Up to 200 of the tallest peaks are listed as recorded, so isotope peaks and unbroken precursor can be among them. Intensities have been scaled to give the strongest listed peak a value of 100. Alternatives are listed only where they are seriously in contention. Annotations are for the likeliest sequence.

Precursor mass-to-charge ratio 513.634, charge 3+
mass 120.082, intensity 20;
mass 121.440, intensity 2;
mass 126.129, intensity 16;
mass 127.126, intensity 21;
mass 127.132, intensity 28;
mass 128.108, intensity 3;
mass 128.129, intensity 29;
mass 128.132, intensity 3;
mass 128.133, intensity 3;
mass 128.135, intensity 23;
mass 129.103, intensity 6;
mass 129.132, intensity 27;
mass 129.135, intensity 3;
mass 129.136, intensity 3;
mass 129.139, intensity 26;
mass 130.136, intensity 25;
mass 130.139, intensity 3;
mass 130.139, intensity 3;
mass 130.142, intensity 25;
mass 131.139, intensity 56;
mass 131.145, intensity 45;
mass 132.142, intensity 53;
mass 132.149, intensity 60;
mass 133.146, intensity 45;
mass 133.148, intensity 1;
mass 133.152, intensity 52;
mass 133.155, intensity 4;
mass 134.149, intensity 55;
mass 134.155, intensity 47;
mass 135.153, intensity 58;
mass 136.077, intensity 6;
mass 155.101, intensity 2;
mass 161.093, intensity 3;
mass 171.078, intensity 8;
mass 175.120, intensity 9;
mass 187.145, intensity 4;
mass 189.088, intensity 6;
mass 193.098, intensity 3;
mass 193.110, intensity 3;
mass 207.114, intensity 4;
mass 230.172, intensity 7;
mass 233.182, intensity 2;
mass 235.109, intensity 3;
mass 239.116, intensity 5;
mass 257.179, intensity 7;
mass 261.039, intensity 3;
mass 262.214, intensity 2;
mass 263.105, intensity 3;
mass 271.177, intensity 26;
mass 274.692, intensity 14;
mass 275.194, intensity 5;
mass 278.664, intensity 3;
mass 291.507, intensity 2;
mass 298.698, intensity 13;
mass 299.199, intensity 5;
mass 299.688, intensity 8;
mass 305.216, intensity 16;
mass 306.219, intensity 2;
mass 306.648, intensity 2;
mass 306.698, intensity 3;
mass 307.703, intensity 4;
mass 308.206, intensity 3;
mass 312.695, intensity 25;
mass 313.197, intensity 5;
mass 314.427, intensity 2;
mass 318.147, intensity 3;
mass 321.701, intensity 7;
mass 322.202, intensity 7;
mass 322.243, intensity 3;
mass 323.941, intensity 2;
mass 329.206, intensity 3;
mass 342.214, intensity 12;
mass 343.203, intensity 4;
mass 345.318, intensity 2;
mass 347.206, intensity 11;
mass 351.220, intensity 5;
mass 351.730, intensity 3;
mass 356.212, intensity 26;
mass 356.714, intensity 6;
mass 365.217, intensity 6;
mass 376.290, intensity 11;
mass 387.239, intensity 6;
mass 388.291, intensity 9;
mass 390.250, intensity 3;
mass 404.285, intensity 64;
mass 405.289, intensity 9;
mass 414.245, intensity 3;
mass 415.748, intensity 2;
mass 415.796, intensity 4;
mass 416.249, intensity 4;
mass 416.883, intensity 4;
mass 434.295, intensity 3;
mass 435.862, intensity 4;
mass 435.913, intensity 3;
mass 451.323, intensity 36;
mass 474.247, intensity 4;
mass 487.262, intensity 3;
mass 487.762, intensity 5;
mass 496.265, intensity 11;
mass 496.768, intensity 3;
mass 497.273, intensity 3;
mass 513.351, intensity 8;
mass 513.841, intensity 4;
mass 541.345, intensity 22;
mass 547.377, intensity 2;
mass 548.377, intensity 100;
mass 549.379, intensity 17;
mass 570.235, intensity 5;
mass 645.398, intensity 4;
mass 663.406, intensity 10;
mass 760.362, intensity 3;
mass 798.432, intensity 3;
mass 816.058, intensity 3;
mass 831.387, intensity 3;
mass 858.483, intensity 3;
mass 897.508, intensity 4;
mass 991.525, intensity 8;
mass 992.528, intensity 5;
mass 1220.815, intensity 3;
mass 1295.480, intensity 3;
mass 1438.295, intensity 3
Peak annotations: 451.323 is y1, 548.377 is y2, 274.692 is y2^2, 663.406 is y3, 897.508 is y5, 404.285 is b1, 541.345 is b2, 271.177 is b2^2, 321.701 is b3^2, 365.217 is b4^2, 991.525 is b6, 496.265 is b6^2, 434.295 is y1-17, 645.398 is y3-18, 312.695 is b3-18^2, 356.212 is b4-18^2, 858.483 is b5-18, 487.262 is b6-18^2, 376.290 is a1, 161.093 is int. TS-28, 171.078 is int. TS-18, 189.088 is int. TS, 207.114 is int. SF-28, 235.109 is int. SF, 239.116 is int. HT, 263.105 is int. FD, 120.082 is immonium F, 305.216 is cleaved tag, 126.129 is reporter ion, 127.126 is reporter ion, 127.132 is reporter ion, 128.129 is reporter ion, 128.132 is reporter ion, 128.133 is reporter ion, 128.135 is reporter ion, 129.132 is reporter ion, 129.135 is reporter ion, 129.136 is reporter ion, 129.139 is reporter ion, 130.136 is reporter ion, 130.139 is reporter ion, 130.139 is reporter ion, 130.142 is reporter ion, 131.139 is reporter ion, 131.145 is reporter ion, 132.142 is reporter ion, 132.149 is reporter ion, 133.146 is reporter ion, 133.148 is reporter ion, 133.152 is reporter ion, 133.155 is reporter ion, 134.149 is reporter ion, 134.155 is reporter ion, 135.153 is reporter ion, 275.194 is y2^2+i, 306.219 is cleaved tag+i, 313.197 is b3-18^2+i, 356.714 is b4-18^2+i, 405.289 is b1+i, 496.768 is b6^2+i, 497.273 is b6^2+2i, 549.379 is y2+i, 992.528 is b6+i
Plausible peptides:
  [TMTpro]-VHTSFDPK[TMTpro] - very high
Mods: a TMTpro tag on the N-terminus and a TMTpro tag on K8
Intensity explained: 83%
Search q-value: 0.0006
Source protein: Serine/threonine-protein kinase PAK 6 (Pak6, Q3ULB5)
Location: 22-29
Protein's organism: Mus musculus
Order not shown by the fragments: none

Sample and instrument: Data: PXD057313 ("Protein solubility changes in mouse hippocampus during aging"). Sample: Mus musculus. The study examines how protein solubility changes in the mouse hippocampus during aging, profiling soluble and insoluble protein fractions. Samples from different ages and fractions were labelled with 18-plex TMT, pooled, and fractionated by basic pH reverse phase chromatography, so each run holds all conditions. Sample conditions: run type: fraction series; material: hippocampus; fraction: 1. Proteins were cut into peptides with trypsin. Instrument and fragmentation method: Orbitrap Exploris 480, HCD.